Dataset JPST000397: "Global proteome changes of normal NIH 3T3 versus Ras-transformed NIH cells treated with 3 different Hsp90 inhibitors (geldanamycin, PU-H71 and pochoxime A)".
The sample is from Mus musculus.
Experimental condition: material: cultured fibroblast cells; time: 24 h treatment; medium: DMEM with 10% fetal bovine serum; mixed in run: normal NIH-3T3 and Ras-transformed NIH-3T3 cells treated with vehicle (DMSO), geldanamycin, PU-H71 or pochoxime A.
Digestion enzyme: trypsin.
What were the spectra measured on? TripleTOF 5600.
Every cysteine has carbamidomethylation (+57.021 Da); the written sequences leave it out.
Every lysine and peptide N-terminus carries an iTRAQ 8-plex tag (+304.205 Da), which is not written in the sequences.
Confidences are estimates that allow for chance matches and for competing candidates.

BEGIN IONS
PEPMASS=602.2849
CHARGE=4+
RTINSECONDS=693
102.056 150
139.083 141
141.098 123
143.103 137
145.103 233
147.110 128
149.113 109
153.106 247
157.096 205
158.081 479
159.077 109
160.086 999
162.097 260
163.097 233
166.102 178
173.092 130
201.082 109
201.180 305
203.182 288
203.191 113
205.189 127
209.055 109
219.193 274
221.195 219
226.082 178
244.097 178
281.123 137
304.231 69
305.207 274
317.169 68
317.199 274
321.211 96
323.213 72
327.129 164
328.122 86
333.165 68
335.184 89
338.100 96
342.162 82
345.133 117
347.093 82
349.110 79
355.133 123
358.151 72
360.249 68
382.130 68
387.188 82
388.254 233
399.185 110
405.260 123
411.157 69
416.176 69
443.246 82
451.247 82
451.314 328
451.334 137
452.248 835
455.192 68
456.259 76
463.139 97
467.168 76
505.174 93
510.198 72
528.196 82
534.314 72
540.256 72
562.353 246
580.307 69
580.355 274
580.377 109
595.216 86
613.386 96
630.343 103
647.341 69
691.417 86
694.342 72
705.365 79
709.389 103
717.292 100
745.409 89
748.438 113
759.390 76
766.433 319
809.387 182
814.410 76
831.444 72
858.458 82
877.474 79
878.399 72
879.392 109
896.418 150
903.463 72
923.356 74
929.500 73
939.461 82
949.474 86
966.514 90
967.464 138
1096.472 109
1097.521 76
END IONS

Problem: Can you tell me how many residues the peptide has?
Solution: It has 16 residues.

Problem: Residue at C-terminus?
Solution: Lysine, i.e. K.

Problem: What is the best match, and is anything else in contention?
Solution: M(+15.99)QNDSAENETAEGEEK (confidence 99%)

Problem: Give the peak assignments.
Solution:
b1	452.25
y1	451.31
y4	766.43
y2	580.36
y2-H2O	562.35
b4	809.39
Imm-E	102.06
b5	896.42
b6	967.46
b5-NH3	879.39
b7	1096.47
y3	709.39
y6	966.51
y6-NH3	949.47
y5-H2O	877.47
b3	694.34
b5-H2O	878.40
internal NETA	416.18
b2	580.31